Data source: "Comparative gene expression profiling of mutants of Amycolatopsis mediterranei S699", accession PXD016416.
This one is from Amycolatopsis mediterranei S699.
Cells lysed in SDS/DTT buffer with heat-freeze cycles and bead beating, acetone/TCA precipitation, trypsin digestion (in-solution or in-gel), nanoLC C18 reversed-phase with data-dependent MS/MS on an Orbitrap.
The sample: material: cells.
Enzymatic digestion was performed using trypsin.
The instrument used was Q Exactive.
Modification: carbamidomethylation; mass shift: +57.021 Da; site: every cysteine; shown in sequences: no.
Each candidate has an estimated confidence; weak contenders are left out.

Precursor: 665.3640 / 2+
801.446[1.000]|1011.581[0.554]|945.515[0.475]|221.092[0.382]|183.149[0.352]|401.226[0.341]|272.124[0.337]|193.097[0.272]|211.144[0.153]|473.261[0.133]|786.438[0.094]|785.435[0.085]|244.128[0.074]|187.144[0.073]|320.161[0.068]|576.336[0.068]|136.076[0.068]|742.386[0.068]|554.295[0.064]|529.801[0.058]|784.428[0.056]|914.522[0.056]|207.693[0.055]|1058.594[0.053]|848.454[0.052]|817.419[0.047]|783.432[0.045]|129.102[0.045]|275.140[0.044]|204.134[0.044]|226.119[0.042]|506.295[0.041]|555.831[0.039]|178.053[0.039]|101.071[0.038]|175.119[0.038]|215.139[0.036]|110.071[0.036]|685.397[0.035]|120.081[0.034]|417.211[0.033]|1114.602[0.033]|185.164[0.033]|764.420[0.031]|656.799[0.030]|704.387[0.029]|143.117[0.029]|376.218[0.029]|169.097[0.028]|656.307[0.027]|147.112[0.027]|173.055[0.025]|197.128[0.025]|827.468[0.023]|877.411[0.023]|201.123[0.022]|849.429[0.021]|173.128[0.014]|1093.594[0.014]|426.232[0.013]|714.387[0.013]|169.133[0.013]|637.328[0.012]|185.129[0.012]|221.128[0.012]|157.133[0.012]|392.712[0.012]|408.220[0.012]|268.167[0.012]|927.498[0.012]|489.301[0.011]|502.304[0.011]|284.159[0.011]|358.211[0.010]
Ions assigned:
y1 +K 147.112
y2 +G 204.134
y6 685.397
y7 +Y 848.454
y8 +P 945.515
y8(2+) 473.261
y9 +L 1058.594
y9(2+) 529.801
b2 +DG 173.055
b3 +V 272.124
y1-18 129.102
y5-18 554.295
y8-18 927.498
a3 244.128
internal PYLRPD 742.386
Y immonium 136.076
Assignment: DGVLPYLRPDGK (0.99)
Mods: none; Calculated monoisotopic mass: 1328.7089 Da; Precursor error: +3.5 ppm; Share of listed intensity explained: 25%; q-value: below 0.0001; Protein: S-adenosylmethionine synthase (metK, A0A9R0NVA1); Precursor neutral mass: 1328.713 Da
Further peaks fit a co-eluting peptide: GYVPIPQSLQTK, charge 2, m/z 665.87; its peaks: b2 221.092, b3 320.161, y3 376.218, b4 417.211, y4 489.301, y5 576.336, y7 801.446, y9 1011.581